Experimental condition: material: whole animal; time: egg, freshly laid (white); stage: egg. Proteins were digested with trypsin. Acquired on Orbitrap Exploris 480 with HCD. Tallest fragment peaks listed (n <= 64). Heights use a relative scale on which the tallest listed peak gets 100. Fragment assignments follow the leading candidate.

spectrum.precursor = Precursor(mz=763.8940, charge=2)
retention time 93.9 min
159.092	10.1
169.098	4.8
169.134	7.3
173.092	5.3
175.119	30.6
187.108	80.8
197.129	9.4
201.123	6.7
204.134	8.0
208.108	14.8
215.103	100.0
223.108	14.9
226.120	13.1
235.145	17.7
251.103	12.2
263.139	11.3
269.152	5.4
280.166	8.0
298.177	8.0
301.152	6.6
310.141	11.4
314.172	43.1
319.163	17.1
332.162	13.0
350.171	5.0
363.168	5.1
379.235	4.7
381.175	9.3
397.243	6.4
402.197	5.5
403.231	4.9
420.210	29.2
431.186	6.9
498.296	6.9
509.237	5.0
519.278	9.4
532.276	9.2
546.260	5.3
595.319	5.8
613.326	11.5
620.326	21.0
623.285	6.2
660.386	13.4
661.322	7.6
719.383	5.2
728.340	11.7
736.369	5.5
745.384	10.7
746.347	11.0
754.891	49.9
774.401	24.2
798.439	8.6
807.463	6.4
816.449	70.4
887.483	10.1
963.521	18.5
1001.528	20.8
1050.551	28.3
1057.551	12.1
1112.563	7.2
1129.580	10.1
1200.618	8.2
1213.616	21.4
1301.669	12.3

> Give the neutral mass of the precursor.
First m/z − 1.00728, then × 2: 1525.773 Da.

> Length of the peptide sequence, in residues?
A total of 13 residues.

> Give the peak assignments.
754.891 is prec-H2O++ | 175.119 is y(1)+ | 774.401 is y(6)+ | 1001.528 is y(8)+ | 208.108 is b(2)-H2O+ | 226.120 is b(2)+ | 1301.669 is y(11)+ | 310.141 is b(3)-NH3+ | 1129.580 is y(9)+ | 887.483 is y(7)+ | 381.175 is b(4)-NH3+ | 532.276 is y(4)+ | 1200.618 is y(10)+ | 661.322 is y(5)+ | 1112.563 is y(9)-NH3+ | 301.152 is int TAQ | 623.285 is b(6)-NH3+ | 736.369 is b(7)-NH3+ | 509.237 is b(5)-NH3+ | 403.231 is y(3)+

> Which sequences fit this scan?
QPTAQNILEEIDR
Conf.: confident, 99%